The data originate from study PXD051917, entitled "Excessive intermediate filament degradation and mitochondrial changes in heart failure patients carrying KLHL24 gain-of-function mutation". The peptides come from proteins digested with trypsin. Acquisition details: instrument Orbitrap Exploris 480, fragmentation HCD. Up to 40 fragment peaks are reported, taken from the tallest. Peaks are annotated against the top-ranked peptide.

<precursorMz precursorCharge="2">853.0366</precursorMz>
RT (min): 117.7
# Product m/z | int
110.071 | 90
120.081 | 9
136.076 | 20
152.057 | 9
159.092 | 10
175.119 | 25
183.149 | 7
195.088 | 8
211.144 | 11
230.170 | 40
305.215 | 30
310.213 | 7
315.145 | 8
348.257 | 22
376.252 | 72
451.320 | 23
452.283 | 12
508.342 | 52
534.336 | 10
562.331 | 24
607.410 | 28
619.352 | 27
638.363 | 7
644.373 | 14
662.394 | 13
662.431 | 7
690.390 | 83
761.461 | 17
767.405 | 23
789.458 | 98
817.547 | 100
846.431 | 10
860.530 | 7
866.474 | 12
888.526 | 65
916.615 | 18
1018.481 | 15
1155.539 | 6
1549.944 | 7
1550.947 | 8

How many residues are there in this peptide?
11 amino acid residues.

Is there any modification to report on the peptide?
Yes, it bears a TMTpro tag on the N-terminus and a TMTpro tag on K11.

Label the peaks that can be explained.
m/z 817.547: y5
m/z 789.458: b5
m/z 690.390: b4
m/z 376.252: b1
m/z 888.526: b6
m/z 508.342: y2
m/z 305.215: tag ion
m/z 607.410: y3
m/z 619.352: b3
m/z 562.331: b2
m/z 451.320: y1
m/z 348.257: a1
m/z 916.615: y6
m/z 761.461: a5
m/z 662.394: a4
m/z 211.144: int(PL)
m/z 159.092: immonium W
m/z 534.336: a2
m/z 315.145: int(WGA)
m/z 860.530: a6
m/z 183.149: int(PL-CO)
m/z 310.213: int(VPL)

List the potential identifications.
[TMTpro]-AWGAVVPLVGK[TMTpro] (0.99)

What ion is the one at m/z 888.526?
m/z 888.526 = b6; the first 6 residues (AWGAVV), charge 1+.

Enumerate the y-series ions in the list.
y1, y2, y3, y5 and y6.

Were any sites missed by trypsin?
No missed sites.